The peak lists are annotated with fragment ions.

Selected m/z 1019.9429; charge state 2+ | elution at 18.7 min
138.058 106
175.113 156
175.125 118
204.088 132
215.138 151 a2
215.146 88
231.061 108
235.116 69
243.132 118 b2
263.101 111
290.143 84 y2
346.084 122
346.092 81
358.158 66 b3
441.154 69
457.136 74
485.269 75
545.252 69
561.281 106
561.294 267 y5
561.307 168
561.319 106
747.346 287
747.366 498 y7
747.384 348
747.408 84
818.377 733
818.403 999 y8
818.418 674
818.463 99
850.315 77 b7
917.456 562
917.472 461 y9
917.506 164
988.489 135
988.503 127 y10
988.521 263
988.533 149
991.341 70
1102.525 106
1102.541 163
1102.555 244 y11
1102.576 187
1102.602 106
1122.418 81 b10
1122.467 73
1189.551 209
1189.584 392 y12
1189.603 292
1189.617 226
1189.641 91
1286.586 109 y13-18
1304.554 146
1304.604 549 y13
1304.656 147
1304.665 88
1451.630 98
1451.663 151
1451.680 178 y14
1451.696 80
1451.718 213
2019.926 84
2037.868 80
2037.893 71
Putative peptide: LEDDDFDSNAVAGESALDR
Assignment confidence: very high
Elemental formula: C83H127N23O37; Precursor mass error: -2.5 ppm; Bonds covered: 12 of 18; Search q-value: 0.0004; Order not fixed by the main ion series: L1-E2, G13-E14, S15-L17, D18-R19

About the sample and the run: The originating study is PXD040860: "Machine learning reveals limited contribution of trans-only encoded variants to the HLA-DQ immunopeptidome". Origin (species): Homo sapiens. Peptides analyzed as is, no protease digest. Spectra were acquired on TripleTOF 5600.